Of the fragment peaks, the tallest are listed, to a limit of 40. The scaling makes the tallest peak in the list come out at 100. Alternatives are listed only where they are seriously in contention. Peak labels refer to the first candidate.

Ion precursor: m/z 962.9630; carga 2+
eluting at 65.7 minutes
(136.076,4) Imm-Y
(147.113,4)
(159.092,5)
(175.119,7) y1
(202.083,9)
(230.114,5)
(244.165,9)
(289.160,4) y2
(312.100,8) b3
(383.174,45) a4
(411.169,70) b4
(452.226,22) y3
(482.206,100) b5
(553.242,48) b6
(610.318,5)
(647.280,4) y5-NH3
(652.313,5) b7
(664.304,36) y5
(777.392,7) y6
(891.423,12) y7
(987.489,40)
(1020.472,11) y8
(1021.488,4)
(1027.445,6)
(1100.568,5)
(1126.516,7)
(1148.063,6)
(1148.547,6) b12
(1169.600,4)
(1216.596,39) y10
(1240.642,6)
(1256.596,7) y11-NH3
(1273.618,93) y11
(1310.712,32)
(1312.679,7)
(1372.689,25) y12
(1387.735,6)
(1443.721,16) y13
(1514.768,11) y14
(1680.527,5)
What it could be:
1) C[Pyro-carbamidomethyl]PAVAAVGPVENLPDYNR (confidence 70%)
Neutral mass: 1923.911 Da

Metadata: Sample: Drosophila melanogaster. Conditions of this sample: material: flight muscle. Peptides were produced with trypsin as the protease. Instrument: Q Exactive HF (fragmentation by HCD).